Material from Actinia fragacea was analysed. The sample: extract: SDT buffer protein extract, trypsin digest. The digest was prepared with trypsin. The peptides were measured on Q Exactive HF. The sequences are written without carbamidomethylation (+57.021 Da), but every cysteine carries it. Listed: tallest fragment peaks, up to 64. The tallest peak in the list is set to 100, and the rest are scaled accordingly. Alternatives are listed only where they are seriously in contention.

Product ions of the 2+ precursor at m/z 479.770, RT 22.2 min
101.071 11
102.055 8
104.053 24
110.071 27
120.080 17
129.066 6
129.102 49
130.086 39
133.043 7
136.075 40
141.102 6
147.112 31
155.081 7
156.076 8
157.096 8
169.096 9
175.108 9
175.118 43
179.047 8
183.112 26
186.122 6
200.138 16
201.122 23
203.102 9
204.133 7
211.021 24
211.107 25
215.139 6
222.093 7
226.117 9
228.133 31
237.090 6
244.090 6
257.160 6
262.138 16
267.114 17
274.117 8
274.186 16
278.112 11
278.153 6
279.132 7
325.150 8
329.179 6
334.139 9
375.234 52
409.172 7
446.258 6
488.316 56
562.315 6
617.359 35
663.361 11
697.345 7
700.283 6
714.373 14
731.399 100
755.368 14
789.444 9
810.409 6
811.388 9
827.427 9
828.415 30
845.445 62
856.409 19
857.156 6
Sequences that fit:
  LNNELTVR, probability 99%
PTMs: none
Theoretical neutral mass: 957.5243 Da
Intensity explained: 51%
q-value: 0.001
Protein: Heat shock protein beta-6-like (LOC116303826, A0A6P8IQR8)
Measured neutral mass: 957.525 Da
Interpreted peaks:
* 102.055 = immonium E
* 175.118 = y1
* 183.112 = internal TV-18
* 200.138 = a2
* 201.122 = internal TV
* 211.107 = b2-17
* 215.139 = internal LT
* 228.133 = b2
* 244.090 = internal NE
* 257.160 = y2-17
* 274.186 = y2
* 325.150 = b3-17
* 375.234 = y3
* 488.316 = y4
* 617.359 = y5
* 714.373 = y6-17
* 731.399 = y6
* 827.427 = y7-18
* 828.415 = y7-17
* 845.445 = y7